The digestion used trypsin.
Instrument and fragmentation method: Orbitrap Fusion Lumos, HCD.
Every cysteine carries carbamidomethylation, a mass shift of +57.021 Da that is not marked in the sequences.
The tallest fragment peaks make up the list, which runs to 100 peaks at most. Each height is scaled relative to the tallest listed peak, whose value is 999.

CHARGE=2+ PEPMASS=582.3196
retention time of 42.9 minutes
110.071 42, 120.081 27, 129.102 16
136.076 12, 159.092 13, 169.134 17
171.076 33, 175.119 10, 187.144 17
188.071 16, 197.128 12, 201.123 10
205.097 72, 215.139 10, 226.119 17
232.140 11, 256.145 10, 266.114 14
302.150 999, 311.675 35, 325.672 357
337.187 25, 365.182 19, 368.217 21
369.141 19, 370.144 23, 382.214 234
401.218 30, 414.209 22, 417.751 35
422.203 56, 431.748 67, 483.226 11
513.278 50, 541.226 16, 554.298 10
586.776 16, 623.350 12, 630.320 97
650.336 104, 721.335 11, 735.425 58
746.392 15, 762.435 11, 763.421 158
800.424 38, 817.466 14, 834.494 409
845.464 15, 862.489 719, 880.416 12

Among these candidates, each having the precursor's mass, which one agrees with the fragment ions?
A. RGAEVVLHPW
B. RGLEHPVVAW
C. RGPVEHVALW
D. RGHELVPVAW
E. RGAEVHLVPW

E, RGAEVHLVPW. Matched b and y ions per candidate: 6 for A, 1 for B, 1 for C, 1 for D and 11 for E.

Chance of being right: 99%
Assigned peaks: imm H 110.07 | imm W 159.09 | internal-VP-CO 169.13 | internal-VP 197.13 | y(1) 205.10 | y(2) 302.15 | b(6)^2+ 325.67 | b(7)^2+ 382.21 | y(3) 401.22 | b(4) 414.21 | b(8)^2+ 431.75 | b(5) 513.28 | b(6) 650.34 | a(7) 735.43 | b(7)-NH3 746.39 | b(7) 763.42 | a(8) 834.49 | b(8)-NH3 845.46 | b(8) 862.49